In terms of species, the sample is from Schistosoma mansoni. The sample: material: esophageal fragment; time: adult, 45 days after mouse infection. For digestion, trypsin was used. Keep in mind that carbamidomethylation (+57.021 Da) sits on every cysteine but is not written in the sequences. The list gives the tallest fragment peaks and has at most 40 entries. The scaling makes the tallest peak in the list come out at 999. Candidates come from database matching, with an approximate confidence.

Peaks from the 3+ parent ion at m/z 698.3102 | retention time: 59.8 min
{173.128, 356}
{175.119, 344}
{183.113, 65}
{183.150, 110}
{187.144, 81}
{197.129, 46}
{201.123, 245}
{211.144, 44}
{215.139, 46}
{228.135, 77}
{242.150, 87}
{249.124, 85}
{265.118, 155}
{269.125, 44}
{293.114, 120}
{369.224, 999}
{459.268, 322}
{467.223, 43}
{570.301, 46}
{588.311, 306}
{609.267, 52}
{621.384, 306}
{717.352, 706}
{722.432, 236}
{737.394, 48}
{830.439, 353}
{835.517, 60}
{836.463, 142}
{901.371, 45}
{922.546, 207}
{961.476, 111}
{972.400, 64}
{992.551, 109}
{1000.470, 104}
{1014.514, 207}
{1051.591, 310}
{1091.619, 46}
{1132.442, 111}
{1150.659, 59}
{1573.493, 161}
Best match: GPGAYYYEACMLEEGQVR, 99%
Mods: only the fixed ones; Formula: C91H133N23O30S2; Share of listed intensity explained: 35%; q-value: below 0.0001; Neutral mass: 2091.909 Da
Ions assigned:
175.119,y1
459.268,y4
570.301,y5-H2O
588.311,y5
609.267,b6
717.352,y6
830.439,y7
901.371,b8
961.476,y8
972.400,b9
1132.442,b10